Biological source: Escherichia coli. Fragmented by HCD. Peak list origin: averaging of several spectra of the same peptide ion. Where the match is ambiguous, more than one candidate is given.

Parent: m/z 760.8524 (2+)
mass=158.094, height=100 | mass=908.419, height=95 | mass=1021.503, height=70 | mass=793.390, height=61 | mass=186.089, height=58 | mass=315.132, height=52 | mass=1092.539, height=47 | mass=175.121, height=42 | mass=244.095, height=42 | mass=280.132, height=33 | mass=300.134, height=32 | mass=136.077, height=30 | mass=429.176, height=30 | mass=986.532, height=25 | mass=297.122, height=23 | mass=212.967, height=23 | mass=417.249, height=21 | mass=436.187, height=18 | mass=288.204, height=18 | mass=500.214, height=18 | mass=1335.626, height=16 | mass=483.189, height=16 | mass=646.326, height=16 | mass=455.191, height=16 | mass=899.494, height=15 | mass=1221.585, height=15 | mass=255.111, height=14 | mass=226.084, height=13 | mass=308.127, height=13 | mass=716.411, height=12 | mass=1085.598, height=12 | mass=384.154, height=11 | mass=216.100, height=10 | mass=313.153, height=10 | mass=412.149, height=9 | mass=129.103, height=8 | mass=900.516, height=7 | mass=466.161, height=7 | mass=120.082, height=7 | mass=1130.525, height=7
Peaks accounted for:
* 120.082 = immonium F
* 158.094 = a2
* 175.121 = y1
* 186.089 = b2
* 216.100 = internal NE-28
* 226.084 = internal NE-18
* 244.095 = internal NE
* 288.204 = y2
* 297.122 = internal ANE-18
* 300.134 = b3
* 315.132 = internal ANE
* 412.149 = b4-17
* 417.249 = y3
* 429.176 = b4
* 483.189 = b5-17
* 500.214 = b5
* 646.326 = y5
* 793.390 = y6
* 908.419 = y7
* 1021.503 = y8
* 1092.539 = y9
* 1221.585 = y10
* 1335.626 = y11
Sequence: (cam)-GANEAIDFNDELR (0.99)
Calculated monoisotopic mass: 1519.6903 Da | Matched intensity: 76% | Protein: Lysine--tRNA ligase, heat inducible (lysU, P0A8N5) | Location: 8-20 | Order not fixed by the main ion series: G1-A2, N9-D10